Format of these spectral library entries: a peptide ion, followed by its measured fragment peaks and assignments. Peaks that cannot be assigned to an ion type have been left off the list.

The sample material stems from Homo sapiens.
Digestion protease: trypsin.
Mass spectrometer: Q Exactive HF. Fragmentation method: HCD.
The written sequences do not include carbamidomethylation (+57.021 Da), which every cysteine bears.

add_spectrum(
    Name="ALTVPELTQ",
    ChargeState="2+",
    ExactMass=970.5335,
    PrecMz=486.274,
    peakList=[(101.07,9.5,"Q immonium"),(130.05,75.3,"y1-17"),(147.08,100.0,"y1"),(157.13,89.4,"a2"),(173.13,16.6,"int TV-28"),(185.13,34.9,"b2"),(197.13,6.1,"int VP"),(199.11,15.0,"int PE-28"),(201.12,4.9,"int TV"),(215.14,17.0,"int LT"),(227.10,78.2,"int PE"),(243.13,7.8,"int EL"),(248.12,48.9,"y2"),(268.17,77.7,"b3-18"),(286.18,28.1,"b3"),(326.17,4.4,"int VPE"),(340.19,53.1,"int PEL"),(343.20,3.9,"y3-18"),(361.21,8.2,"y3"),(367.23,15.6,"b4-18"),(385.24,3.7,"b4"),(441.23,18.6,"int PELT"),(569.29,18.5,"y5-18"),(587.31,22.8,"y5")]
)
Est. probability: 0.99

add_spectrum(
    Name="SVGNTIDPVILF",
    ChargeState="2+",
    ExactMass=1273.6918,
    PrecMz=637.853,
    peakList=[(120.08,100.0,"F immonium"),(157.10,3.5,"int VG"),(159.11,24.9,"a2"),(166.09,47.0,"y1"),(169.13,3.8,"int PV-28"),(185.17,10.7,"int VI-28"),(187.11,11.2,"b2"),(187.14,11.3,"int TI-28"),(197.13,19.1,"int PV"),(199.18,16.7,"int IL-28"),(213.16,13.0,"int VI"),(215.14,6.7,"int TI"),(227.18,13.7,"int IL"),(229.12,3.1,"int ID"),(255.11,2.8,"int GNT-18"),(261.16,77.1,"y2-18"),(273.12,3.7,"int GNT"),(279.17,47.4,"y2"),(310.21,15.4,"int PVI"),(312.16,11.7,"int DPV"),(330.17,3.3,"int TID"),(425.24,4.2,"int IDPV"),(441.21,5.3,"b5-18"),(459.22,5.3,"b5"),(554.30,4.3,"b6-18"),(670.31,3.4,"b7-17"),(687.33,12.4,"b7"),(865.44,10.0,"b9-18"),(883.45,10.2,"b9"),(996.53,3.6,"b10")]
)
Est. probability: 0.99

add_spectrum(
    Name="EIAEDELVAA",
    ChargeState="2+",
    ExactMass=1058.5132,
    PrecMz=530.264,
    peakList=[(102.06,8.6,"a1"),(157.13,4.4,"int IA-28"),(161.09,100.0,"y2"),(171.11,7.9,"int VA"),(185.13,4.9,"int IA"),(201.09,21.6,"int AE"),(215.14,39.3,"a2"),(217.08,5.9,"int ED-28"),(243.13,15.7,"b2"),(245.08,29.4,"int ED"),(286.18,20.2,"a3"),(296.16,21.8,"b3-18"),(298.10,4.1,"int AED-18"),(314.17,7.4,"b3"),(316.11,26.8,"int AED"),(358.16,29.4,"int DEL"),(374.12,17.2,"int EDE"),(425.20,14.8,"b4-18"),(443.22,4.9,"b4"),(445.16,22.6,"int AEDE"),(487.21,7.7,"int EDEL"),(540.23,25.2,"b5-18"),(558.24,21.1,"b5"),(659.29,3.9,"a6"),(669.27,16.7,"b6-18"),(687.28,19.7,"b6")]
)
Est. probability: 0.99

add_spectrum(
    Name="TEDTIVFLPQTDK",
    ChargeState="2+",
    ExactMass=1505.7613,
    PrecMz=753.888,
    peakList=[(120.08,28.1,"F immonium"),(147.11,6.5,"y1"),(203.10,36.4,"a2"),(217.08,11.4,"int DT"),(231.10,37.4,"b2"),(328.11,7.4,"b3-18"),(346.12,10.6,"b3"),(429.16,30.4,"b4-18"),(442.19,6.6,"int PQTD"),(447.17,14.7,"b4"),(570.28,8.5,"y5-18"),(588.30,100.0,"y5"),(701.38,13.7,"y6"),(848.45,15.2,"y7"),(947.52,46.9,"y8"),(1060.61,9.6,"y9")]
)
Est. probability: 0.99

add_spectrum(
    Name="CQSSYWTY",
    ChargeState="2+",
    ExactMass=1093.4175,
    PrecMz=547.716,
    peakList=[(101.07,4.1,"Q immonium"),(133.04,17.8,"a1"),(136.08,100.0,"Y immonium"),(159.09,46.1,"W immonium"),(182.08,65.3,"y1"),(216.10,3.4,"int QS"),(265.12,10.6,"y2-18"),(272.07,11.9,"b2-17"),(283.13,25.9,"y2"),(289.10,28.9,"b2"),(376.13,13.0,"b3"),(445.15,11.2,"b4-18"),(463.16,4.5,"b4")]
)
Est. probability: 0.98

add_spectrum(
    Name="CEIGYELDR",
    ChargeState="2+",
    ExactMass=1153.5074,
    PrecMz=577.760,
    peakList=[(102.06,19.0,"E immonium"),(133.04,37.6,"a1"),(136.08,38.6,"Y immonium"),(158.09,8.0,"y1-17"),(175.12,81.8,"y1"),(262.09,85.2,"a2"),(272.07,6.1,"b2-18"),(273.12,8.2,"y2-17"),(290.08,85.8,"b2"),(350.14,7.6,"int GYE"),(403.17,7.7,"b3"),(403.23,17.3,"y3"),(532.27,17.1,"y4"),(695.34,19.6,"y5"),(752.36,100.0,"y6"),(865.44,67.9,"y7"),(994.49,6.4,"y8")]
)
Est. probability: 0.99